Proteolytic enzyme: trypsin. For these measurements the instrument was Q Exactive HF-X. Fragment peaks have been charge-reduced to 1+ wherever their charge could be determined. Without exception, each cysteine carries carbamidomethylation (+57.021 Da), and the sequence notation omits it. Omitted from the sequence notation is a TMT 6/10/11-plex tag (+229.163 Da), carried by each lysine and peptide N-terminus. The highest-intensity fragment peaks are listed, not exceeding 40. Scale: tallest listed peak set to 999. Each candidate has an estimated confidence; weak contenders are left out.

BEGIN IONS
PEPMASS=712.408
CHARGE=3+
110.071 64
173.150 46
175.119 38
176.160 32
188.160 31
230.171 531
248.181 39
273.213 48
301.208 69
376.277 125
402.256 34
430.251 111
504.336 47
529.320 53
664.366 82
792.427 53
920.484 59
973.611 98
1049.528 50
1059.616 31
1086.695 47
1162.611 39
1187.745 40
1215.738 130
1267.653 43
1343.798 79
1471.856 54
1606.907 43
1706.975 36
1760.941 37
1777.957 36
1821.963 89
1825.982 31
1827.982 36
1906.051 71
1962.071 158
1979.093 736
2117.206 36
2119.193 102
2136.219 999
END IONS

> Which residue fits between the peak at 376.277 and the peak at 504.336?
Difference 128.059, in line with glutamine (Q) (residue mass 128.059).

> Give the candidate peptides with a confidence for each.
AEVSKLEQQCQK [0.99]

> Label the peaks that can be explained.
tag ion (230.171), a(1) (273.213), b(1) (301.208), y(1) (376.277), a(2) (402.256), b(2) (430.251), y(2) (504.336), b(3) (529.320), y(3) (664.366), y(4) (792.427), y(5) (920.484), b(5) (973.611), y(6) (1049.528), b(6) (1086.695), y(7) (1162.611), a(7) (1187.745), b(7) (1215.738), b(8) (1343.798), b(9) (1471.856), y(9) (1606.907)

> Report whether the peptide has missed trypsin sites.
After K5; 1 in total.

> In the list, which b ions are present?
b1, b2, b3, b5, b6, b7, b8 and b9.